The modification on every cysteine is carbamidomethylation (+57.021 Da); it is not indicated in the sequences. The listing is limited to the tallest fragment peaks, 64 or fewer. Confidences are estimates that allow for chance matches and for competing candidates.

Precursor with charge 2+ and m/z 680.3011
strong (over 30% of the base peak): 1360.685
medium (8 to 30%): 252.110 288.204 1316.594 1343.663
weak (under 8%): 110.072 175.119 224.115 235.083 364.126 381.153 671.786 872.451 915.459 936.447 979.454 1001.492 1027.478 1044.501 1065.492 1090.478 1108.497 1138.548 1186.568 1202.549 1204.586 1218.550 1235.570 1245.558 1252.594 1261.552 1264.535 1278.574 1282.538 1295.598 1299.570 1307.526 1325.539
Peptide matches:
1. NHEEEM(ox)K(carb)DLR, probable
Mods: oxidation on M6 and carbamylation on K7
Precursor error: -0.6 ppm
Matched intensity: 24%
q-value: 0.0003
From protein: Keratin, type I cytoskeletal 10 (KRT10, P13645)
Protein's organism: Homo sapiens
Observed mass: 1358.588 Da
Order taken from the database: E4-D8
Explained peaks: 110.072 [imm(H)] | 175.119 [y1] | 224.115 [a2] | 235.083 [b2-NH3] | 252.110 [b2] | 288.204 [y2] | 364.126 [b3-NH3] | 381.153 [b3] | 671.786 [parent-NH3++] | 915.459 [y7-CH4SO] | 979.454 [y7] | 1044.501 [y8-CH4SO] | 1090.478 [y8-H2O] | 1108.497 [y8] | 1245.558 [y9]

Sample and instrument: Organism(s): Enterobacter cloacae. Conditions of this sample: strain: ATCC 23355; material: cell lysate; extract: streptavidin enrichment of click-labelled proteins. The protease used was trypsin. For these measurements the instrument was Q Exactive Plus. Fragments with a clear isotope pattern were recalculated as singly charged ions.